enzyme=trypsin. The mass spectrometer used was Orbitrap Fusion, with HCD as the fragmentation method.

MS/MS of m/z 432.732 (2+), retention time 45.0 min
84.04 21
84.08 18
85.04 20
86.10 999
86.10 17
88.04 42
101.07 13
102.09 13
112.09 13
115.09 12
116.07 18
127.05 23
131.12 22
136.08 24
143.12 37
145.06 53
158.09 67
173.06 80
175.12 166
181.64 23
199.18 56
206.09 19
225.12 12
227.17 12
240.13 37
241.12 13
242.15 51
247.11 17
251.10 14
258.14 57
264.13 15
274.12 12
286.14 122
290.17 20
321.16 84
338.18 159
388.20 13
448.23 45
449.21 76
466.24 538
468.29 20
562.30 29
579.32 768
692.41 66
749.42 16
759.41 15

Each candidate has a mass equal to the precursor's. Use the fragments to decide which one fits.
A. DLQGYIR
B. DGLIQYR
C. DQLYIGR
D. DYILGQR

Answer: B

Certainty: 0.99
Fragment matches: Q-17 immonium (84.04), L/I immonium (86.10), a(1) (88.04), Q immonium (101.07), R-17 immonium (112.09), Y immonium (136.08), a(2) (145.06), y(1)-17 (158.09), b(2) (173.06), y(1) (175.12), internal-LI-28 (199.18), internal-LI (227.17), internal-IQ (242.15), a(3) (258.14), b(3) (286.14), y(4)(2+) (290.17), y(2)-17 (321.16), y(2) (338.18), y(3)-18 (448.23), y(3)-17 (449.21), y(3) (466.24), y(4)-17 (562.30), y(4) (579.32), y(5) (692.41), y(6) (749.42)